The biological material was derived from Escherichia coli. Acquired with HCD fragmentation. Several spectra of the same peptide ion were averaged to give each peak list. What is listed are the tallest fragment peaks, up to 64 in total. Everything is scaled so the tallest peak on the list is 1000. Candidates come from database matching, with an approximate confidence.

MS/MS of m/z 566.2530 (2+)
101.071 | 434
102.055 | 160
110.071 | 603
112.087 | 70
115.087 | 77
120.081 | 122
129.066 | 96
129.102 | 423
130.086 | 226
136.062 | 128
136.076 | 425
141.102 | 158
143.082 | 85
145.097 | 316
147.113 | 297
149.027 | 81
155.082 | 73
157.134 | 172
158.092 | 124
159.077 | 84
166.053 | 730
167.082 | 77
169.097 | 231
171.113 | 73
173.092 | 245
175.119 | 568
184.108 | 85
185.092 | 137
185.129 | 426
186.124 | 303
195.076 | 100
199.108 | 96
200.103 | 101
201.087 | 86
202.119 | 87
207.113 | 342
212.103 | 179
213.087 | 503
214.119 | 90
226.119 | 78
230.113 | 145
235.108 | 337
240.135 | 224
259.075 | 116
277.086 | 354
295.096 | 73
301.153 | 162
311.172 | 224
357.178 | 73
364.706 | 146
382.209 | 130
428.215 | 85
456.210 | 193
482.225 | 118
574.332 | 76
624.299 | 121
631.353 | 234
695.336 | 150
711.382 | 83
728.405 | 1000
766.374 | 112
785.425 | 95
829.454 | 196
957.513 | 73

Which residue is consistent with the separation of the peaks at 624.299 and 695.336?
Gap of 71.037 observed, consistent with residue mass 71.037 for alanine (A).

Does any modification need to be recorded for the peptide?
Yes. Reportable: oxidation on M12.

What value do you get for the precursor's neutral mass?
By the relation M = (m/z − 1.00728) × 2, M is 1130.491 Da.

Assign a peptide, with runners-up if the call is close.
  APTGEPAAAAEM(+15.99)	99%

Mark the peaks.
166.053: y1, 277.086: y2-H2O, 169.097: b2, 456.210: b5, 102.055: Imm-E, 141.102: a2, 695.336: b8, 624.299: b7, 766.374: b9, 428.215: a5, 295.096: y2

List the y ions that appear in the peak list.
y1 and y2.

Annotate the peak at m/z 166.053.
The ion y1 gives the peak at m/z 166.053; it corresponds to the last residue (M), charge 1+.

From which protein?
5-methyltetrahydropteroyltriglutamate--homocysteine methyltransferase (metE, P25665), residues 104 to 115.